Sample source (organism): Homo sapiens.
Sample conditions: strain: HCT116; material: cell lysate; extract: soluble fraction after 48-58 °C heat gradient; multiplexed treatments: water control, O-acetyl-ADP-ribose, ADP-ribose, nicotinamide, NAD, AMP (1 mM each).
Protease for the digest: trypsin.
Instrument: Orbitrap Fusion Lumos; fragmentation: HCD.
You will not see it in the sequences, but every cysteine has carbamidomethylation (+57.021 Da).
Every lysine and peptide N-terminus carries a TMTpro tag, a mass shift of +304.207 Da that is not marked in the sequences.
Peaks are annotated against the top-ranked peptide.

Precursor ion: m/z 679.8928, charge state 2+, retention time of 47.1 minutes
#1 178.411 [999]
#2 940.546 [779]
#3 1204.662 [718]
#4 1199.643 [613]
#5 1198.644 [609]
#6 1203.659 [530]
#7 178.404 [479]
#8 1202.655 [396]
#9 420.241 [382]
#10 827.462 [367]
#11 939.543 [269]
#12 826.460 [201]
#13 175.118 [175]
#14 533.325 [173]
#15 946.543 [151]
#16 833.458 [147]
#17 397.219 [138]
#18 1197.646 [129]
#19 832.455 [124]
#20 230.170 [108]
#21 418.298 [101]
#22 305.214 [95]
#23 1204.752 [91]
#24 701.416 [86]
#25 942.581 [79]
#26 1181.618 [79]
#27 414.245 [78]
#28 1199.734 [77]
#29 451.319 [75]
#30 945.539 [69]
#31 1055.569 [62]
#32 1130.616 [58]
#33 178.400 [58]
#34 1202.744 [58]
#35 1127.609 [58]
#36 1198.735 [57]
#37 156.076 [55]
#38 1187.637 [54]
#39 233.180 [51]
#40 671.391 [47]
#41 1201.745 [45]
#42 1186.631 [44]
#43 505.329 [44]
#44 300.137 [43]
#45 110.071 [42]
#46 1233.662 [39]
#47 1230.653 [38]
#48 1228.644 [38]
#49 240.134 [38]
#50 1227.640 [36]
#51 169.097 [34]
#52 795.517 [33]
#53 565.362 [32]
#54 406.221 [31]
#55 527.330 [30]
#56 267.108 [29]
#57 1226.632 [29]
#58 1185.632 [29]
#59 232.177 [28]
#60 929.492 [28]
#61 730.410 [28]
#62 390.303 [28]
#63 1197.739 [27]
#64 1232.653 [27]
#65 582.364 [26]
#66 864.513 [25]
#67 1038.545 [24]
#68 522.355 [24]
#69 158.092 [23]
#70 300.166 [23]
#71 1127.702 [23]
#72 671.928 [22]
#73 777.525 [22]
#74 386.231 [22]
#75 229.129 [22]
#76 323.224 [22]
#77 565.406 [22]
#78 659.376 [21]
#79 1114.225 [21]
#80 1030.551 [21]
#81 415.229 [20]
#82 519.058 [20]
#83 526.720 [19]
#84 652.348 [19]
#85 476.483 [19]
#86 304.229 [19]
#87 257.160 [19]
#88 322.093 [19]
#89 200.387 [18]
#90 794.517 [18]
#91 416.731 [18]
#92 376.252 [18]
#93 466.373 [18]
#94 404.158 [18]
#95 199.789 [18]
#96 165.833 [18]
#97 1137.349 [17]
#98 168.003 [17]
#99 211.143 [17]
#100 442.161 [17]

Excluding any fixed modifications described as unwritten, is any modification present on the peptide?
No, nothing to report.

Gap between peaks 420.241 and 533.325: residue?
With a residue mass of 113.084, leucine or isoleucine (L/I) matches the gap of 113.084.

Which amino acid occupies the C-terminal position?
Arginine, i.e. R.

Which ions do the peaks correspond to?
158.09  y1-NH3
175.12  y1
229.13  y2-NH3
300.17  y3-NH3
305.21  intact tag
397.22  y4-NH3
414.25  y4
420.24  b1
505.33  a2
527.33  y5
533.33  b2
701.42  b4
826.46  y8
832.46  b5
939.54  y9
945.54  b6

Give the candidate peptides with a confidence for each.
DIPAMLPAAR (99%)